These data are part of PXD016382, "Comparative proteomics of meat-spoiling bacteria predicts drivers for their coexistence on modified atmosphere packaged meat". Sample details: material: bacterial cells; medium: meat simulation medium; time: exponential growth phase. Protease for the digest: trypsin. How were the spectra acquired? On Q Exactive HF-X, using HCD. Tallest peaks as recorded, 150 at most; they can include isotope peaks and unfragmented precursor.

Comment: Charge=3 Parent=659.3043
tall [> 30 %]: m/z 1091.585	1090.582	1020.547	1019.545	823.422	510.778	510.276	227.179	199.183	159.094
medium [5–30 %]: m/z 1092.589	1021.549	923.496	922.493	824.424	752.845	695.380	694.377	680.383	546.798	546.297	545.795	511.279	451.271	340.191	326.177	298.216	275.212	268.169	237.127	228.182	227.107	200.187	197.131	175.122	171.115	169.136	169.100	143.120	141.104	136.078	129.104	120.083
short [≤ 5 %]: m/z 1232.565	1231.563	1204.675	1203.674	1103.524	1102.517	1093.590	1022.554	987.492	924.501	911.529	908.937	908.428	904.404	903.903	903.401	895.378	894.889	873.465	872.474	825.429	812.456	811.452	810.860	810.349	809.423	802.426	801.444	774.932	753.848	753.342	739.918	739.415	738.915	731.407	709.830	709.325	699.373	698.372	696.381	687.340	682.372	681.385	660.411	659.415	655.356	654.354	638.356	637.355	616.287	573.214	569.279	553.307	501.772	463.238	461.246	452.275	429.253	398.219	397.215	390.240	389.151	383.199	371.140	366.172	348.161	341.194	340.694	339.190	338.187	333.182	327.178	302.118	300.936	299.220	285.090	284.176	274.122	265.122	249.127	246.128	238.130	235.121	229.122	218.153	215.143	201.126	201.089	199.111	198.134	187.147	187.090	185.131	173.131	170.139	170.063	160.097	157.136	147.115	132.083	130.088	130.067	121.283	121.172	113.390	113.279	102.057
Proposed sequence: GLWDSWEDDAFTYDKK (prob. 90%)
Mods: none
Calculated monoisotopic mass: 1974.8636 Da
Bonds covered: 13 of 15
Identified fragments: 102.057 (immonium E), 120.083 (immonium F), 129.104 (y1-H2O), 130.088 (y1-NH3), 136.078 (immonium Y), 143.120 (a2), 147.115 (y1), 159.094 (immonium W), 160.097 (immonium W 13C), 171.115 (b2), 275.212 (y2), 390.240 (y3), 553.307 (y4), 616.287 (y10 2+), 654.354 (y5), 655.356 (y5 13C), 709.325 (y11 2+), 709.830 (y11 2+ 13C), 752.845 (y12 2+), 753.342 (y12 2+ 13C), 753.848 (y12 2+ 13C2), 810.349 (y13 2+), 872.474 (y7), 894.889 (y14-NH3 2+), 903.401 (y14 2+), 903.903 (y14 2+ 13C), 904.404 (y14 2+ 13C2), 987.492 (y8), 1102.517 (y9), 1103.524 (y9 13C), 1231.563 (y10), 1232.565 (y10 13C)